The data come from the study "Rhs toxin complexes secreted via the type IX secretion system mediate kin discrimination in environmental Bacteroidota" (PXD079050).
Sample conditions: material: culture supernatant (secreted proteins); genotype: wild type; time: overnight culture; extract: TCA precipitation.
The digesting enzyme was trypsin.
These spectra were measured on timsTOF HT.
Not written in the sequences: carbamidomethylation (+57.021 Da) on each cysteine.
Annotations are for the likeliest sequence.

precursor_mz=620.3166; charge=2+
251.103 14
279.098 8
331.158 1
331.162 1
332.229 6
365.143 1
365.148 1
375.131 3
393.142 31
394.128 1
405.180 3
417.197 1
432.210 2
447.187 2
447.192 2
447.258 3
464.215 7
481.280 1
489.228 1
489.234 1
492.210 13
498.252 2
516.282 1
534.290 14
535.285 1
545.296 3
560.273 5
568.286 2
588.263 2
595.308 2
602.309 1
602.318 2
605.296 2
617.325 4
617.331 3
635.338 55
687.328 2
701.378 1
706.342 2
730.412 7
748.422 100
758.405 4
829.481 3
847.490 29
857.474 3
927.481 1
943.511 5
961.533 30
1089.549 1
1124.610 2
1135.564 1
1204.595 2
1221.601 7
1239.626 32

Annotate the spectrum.
y7+	748.422
y6+	635.338
p+	1239.626
b3+	393.142
y9+	961.533
y8+	847.490
a2+	251.103
y5+	534.290
b4+	492.210
b2+	279.098
y7-H2O+	730.412
a4+	464.215
y3+	332.229
y6-H2O+	617.325
b3-H2O+	375.131
y4+	447.258
y8-H2O+	829.481
internal TSDK	432.210
b5+	605.296
b5-NH3+	588.263
b6+	706.342
internal LTSD	417.197
internal SDK	331.162
y5-H2O+	516.282
a3+	365.143

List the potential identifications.
DYNVLTSDKGK (confidence 0.99)

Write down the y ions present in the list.
y3, y4, y5, y6, y7, y8 and y9.

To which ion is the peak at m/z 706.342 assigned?
m/z 706.342 represents b6+, namely the first 6 residues (DYNVLT), charge 1+.